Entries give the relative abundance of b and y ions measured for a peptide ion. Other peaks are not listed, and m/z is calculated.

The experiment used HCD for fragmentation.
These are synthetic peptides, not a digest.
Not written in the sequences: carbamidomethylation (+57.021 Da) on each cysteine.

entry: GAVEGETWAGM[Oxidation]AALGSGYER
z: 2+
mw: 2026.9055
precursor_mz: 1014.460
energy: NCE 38
mz: [129.066, 175.119, 228.134, 304.162, 357.177, 414.198, 467.225, 524.246, 543.241, 611.278, 644.289, 668.300, 781.384, 852.421, 923.458, 950.431, 1070.494, 1127.515, 1198.552, 1384.631, 1485.679]
i: [0.071, 0.607, 0.411, 0.125, 0.161, 0.036, 0.089, 0.375, 0.036, 0.286, 0.071, 1.000, 0.696, 0.554, 0.696, 0.036, 0.036, 0.303, 0.268, 0.107, 0.036]
assignment: ["b(2)", "y(1)", "b(3)", "y(2)", "b(4)", "b(5)", "y(3)", "y(4)", "b(6)", "y(5)", "b(7)", "y(6)", "y(7)", "y(8)", "y(9)", "y(18)^2+", "y(10)", "y(11)", "y(12)", "y(13)", "y(14)"]

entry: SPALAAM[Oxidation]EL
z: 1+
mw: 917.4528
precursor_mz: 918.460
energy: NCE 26
mz: [185.092, 256.129, 261.145, 369.213, 408.180, 440.250, 479.217, 511.287, 550.254, 658.323, 663.338, 734.375, 787.365, 831.428]
i: [0.040, 0.290, 0.040, 0.390, 0.370, 0.980, 0.260, 1.000, 0.370, 0.660, 0.330, 0.100, 0.910, 0.090]
assignment: ["b(2)", "b(3)", "y(2)", "b(4)", "y(3)", "b(5)", "y(4)", "b(6)", "y(5)", "b(7)", "y(6)", "y(7)", "b(8)", "y(8)"]

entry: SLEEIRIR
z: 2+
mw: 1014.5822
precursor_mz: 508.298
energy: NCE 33
mz: [175.119, 201.123, 279.198, 288.203, 330.166, 343.719, 408.240, 444.304, 459.209, 464.782, 557.388, 686.431, 728.394, 815.473, 841.478]
i: [1.000, 0.541, 0.521, 0.163, 0.143, 0.296, 0.296, 0.112, 0.102, 0.265, 0.133, 0.133, 0.286, 0.367, 0.173]
assignment: ["y(1)", "b(2)", "y(4)^2+", "y(2)", "b(3)", "y(5)^2+", "y(6)^2+", "y(3)", "b(4)", "y(7)^2+", "y(4)", "y(5)", "b(6)", "y(6)", "b(7)"]

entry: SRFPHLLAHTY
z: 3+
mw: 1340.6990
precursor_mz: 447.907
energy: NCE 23
mz: [182.081, 283.129, 313.164, 359.200, 369.706, 391.209, 420.188, 426.248, 461.767, 488.262, 491.225, 530.296, 580.820, 604.309, 625.320, 717.393, 922.526]
i: [0.210, 0.480, 1.000, 0.070, 0.420, 0.070, 0.060, 0.150, 0.220, 0.070, 0.080, 0.720, 0.170, 0.390, 0.320, 0.340, 0.210]
assignment: ["y(1)", "y(2)", "b(5)^2+", "y(6)^2+", "b(6)^2+", "b(3)", "y(3)", "b(7)^2+", "b(8)^2+", "b(4)", "y(4)", "b(9)^2+", "b(10)^2+", "y(5)", "b(5)", "y(6)", "b(8)"]